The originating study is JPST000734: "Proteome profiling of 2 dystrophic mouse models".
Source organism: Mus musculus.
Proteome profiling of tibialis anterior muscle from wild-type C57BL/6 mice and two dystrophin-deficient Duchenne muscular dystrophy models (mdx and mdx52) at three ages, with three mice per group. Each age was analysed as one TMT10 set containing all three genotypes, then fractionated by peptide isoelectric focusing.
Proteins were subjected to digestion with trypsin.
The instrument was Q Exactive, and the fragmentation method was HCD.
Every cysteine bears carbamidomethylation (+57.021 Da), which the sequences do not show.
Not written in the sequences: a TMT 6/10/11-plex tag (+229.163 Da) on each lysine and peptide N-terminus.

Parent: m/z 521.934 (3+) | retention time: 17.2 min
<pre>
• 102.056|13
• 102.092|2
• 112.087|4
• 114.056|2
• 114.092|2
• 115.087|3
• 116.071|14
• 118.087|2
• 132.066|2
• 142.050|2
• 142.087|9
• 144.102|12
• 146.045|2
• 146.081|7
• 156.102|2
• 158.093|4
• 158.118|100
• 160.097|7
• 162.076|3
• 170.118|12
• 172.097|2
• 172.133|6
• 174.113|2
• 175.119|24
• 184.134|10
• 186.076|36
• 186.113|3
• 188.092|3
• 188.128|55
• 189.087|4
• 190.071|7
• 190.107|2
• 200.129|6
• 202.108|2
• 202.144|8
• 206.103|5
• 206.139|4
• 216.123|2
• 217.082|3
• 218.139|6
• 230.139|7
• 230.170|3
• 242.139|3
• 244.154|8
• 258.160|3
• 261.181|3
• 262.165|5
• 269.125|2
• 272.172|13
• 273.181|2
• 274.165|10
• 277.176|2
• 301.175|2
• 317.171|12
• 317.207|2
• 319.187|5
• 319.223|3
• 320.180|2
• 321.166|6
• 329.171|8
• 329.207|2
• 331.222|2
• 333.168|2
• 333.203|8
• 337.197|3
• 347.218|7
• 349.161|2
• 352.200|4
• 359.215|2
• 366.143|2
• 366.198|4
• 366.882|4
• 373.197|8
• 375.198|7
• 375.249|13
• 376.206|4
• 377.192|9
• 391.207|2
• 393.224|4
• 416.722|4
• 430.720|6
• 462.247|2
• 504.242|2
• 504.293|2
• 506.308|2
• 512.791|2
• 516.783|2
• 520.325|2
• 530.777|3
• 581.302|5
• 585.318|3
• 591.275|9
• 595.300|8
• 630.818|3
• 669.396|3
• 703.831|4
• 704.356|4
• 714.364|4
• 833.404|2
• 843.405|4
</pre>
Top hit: ERSEELSEAER - probable, 90%
Cleavages seen: 9 of 10
Residues the ladder does not order: S3-E4
Assigned peaks: y1 175.12, y3 375.20, y4 504.24, y5 591.28, y6 704.36, y7 833.40, b1 359.22, b2(2+) 258.16, b4(2+) 366.20, b5(2+) 430.72, b7(2+) 530.78, b8(2+) 595.30, b9(2+) 630.82, y1-NH3 158.09, b3-NH3 585.32, b4-NH3 714.36, b5-NH3 843.41, a1 331.22, Imm-E 102.06, Imm-R-NH3 112.09, cleaved tag 230.17